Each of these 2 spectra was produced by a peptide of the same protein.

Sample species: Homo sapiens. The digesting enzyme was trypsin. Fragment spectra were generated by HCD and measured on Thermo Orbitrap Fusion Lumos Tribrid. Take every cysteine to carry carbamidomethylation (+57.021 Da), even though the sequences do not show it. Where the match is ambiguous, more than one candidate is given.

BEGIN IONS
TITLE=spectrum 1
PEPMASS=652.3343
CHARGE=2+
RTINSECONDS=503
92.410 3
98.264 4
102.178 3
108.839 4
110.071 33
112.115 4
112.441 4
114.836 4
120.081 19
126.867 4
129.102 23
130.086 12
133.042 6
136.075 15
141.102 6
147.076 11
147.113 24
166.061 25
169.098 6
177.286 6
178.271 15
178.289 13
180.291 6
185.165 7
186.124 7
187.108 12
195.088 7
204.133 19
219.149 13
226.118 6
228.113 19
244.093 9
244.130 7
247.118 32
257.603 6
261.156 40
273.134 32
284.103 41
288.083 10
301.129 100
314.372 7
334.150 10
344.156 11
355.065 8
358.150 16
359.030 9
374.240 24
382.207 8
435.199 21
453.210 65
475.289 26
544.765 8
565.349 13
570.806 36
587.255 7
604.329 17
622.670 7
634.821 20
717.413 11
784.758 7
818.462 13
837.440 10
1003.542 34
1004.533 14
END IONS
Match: YHGQTLETLGGK (prob. 99%)
Annotated peaks:
110.07,imm. H
129.10,y1-H2O
130.09,y1-NH3
136.08,imm. Y
147.11,y1
186.12,y2-H2O
187.11,y2-NH3
195.09,int. HG
204.13,y2
244.13,y3-NH3
261.16,y3
273.13,a2
301.13,b2
358.15,b3
374.24,y4
475.29,y5
570.81,y11^2
587.26,b5
604.33,y6
717.41,y7
818.46,y8
1003.54,y10

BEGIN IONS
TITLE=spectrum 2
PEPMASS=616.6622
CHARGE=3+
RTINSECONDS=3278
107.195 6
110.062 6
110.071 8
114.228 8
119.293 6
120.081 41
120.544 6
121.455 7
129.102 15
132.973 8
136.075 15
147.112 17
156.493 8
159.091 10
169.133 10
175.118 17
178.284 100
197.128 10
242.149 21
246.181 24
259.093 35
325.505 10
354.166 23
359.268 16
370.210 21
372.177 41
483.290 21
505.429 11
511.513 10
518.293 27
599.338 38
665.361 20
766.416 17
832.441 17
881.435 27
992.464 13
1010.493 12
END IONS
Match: IQQIIEIEDTFETLR (prob. 99%)
Annotated peaks:
120.08,imm. F
175.12,y1
242.15,b2
354.17,int. EIE-H2O
370.21,b3
372.18,int. EIE
483.29,b4
518.29,y4
665.36,y5
766.42,y6
881.44,y7
992.46,y8-H2O
1010.49,y8

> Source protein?
Transforming growth factor-beta-induced protein ig-h3 (TGFBI, Q15582).

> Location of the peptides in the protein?
IQQIIEIEDTFETLR (243-257), YHGQTLETLGGK (450-461).

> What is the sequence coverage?
The sequence coverage is 27 of 683 residues, equal to 4%.